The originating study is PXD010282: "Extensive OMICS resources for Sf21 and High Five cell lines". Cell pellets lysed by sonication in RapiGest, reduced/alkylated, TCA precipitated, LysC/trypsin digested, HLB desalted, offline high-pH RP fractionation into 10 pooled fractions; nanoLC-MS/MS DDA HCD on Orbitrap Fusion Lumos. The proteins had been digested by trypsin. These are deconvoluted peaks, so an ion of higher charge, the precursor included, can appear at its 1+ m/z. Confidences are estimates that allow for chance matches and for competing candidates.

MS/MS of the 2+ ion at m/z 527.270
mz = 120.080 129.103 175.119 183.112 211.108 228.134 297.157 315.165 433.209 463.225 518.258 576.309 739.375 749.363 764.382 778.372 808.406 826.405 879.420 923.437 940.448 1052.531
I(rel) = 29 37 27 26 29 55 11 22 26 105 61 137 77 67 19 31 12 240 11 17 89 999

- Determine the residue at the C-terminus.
  The residue is arginine (R).

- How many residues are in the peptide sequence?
  9 residues in total.

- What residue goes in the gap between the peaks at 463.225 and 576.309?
  Gap 113.084: leucine or isoleucine (L/I), residue mass 113.084.

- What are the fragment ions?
  175.119 → y1
463.225 → y4
576.309 → y5
739.375 → y6
826.405 → y7
940.448 → y8
228.134 → b2
315.165 → b3
879.420 → b8
211.108 → b2-NH3
297.157 → b3-H2O

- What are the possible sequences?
  LNSYLSNSR
How sure: 99%
Could also be: none close